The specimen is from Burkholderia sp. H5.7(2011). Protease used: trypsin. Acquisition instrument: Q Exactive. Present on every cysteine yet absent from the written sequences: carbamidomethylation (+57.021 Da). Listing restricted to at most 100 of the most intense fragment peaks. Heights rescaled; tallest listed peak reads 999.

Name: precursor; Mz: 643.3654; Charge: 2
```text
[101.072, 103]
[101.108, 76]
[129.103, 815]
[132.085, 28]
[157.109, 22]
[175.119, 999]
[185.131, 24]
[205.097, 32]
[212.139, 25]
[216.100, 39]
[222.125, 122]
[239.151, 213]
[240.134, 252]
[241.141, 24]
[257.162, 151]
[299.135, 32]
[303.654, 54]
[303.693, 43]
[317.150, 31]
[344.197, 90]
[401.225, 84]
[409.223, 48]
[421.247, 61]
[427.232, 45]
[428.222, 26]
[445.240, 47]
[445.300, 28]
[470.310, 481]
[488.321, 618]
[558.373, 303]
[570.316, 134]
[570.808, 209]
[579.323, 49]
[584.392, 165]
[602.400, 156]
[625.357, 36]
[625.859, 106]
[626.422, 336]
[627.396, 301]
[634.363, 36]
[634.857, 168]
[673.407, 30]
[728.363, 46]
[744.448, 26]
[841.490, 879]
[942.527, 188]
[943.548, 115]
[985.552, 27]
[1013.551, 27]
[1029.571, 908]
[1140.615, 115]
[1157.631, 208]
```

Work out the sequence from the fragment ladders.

The precursor appears at m/z 643.3654 with charge 2+; its neutral mass is 1284.716 Da.

y ladder from the C-terminus, baseline water + proton = 19.018:
y1 175.119: +156.101 = R
y? 558.373: +383.254 = an open gap
y? 673.407: +115.034 = D
y? 744.448: +71.041 = A
y? 841.490: +97.042 = P
y? 942.527: +101.037 = T
y? 1029.571: +87.044 = S
y? 1157.631: +128.060 = Q
Last y ion to whole peptide (MH+): 128.09 = K

b ladder from the N-terminus, baseline proton = 1.007:
b2 257.162: +256.155 = maybe K + Q; order not shown
b3 344.197: +87.035 = S
b4 445.240: +101.043 = T
b? 728.363: +283.123 = maybe P + W; order not shown

Result: KQSTPAD<383.254>R, incomplete where a mass is shown.

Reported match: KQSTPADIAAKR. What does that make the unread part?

IAAK accounts for the 383.254 gap (calc. 383.253).
Its calculated mass is 1284.715 Da, and the precursor gives 1284.716.

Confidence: 0.99
Annotation:
101.072: Imm-Q
101.108: a1
157.109: y1-H2O
175.119: y1
216.100: internal-QS
239.151: b2-H2O
240.134: b2-NH3
257.162: b2
344.197: b3
421.247: y8²⁺
427.232: b4-H2O
428.222: b4-NH3
445.240: b4
558.373: y5
570.316: y11-H2O²⁺
570.808: y11-NH3²⁺
579.323: y11²⁺
634.363: p-H2O²⁺
634.857: p-NH3²⁺
673.407: y6
728.363: b7
744.448: y7
841.490: y8
942.527: y9
1029.571: y10
1140.615: y11-NH3
1157.631: y11